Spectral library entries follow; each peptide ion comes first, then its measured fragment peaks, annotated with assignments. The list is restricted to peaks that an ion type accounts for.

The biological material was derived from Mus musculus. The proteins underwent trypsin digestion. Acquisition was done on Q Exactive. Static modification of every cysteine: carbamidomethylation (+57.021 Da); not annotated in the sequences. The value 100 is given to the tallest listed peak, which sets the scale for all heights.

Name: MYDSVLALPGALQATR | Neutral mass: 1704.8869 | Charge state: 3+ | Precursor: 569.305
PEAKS
m/z 127.087 | height 2 | id PG-CO internal
m/z 129.066 | height 2 | id GA internal
m/z 136.076 | height 12 | id imm Y
m/z 155.082 | height 15 | id PG internal
m/z 157.134 | height 3 | id LA-CO internal
m/z 175.120 | height 17 | id y_1
m/z 185.129 | height 4 | id LA internal
m/z 226.119 | height 23 | id PGA internal
m/z 267.116 | height 10 | id a_2
m/z 276.167 | height 4 | id y_2
m/z 282.182 | height 4 | id ALP internal
m/z 284.125 | height 2 | id DSV-H2O internal
m/z 295.113 | height 2 | id b_2
m/z 300.193 | height 3 | id SVL internal
m/z 302.136 | height 3 | id DSV internal
m/z 339.202 | height 7 | id ALPG internal
m/z 347.204 | height 8 | id y_3
m/z 407.234 | height 49 | id y_8++
m/z 410.138 | height 9 | id b_3
m/z 415.221 | height 2 | id DSVL internal
m/z 458.237 | height 3 | id y_4-NH3
m/z 475.266 | height 18 | id y_4
m/z 497.173 | height 4 | id b_4
m/z 588.349 | height 17 | id y_5
m/z 596.244 | height 3 | id b_5
m/z 659.384 | height 13 | id y_6
m/z 716.407 | height 46 | id y_7
m/z 780.354 | height 3 | id b_7
m/z 796.437 | height 4 | id y_8-NH3
m/z 813.460 | height 100 | id y_8
$$$$
Reliability: confident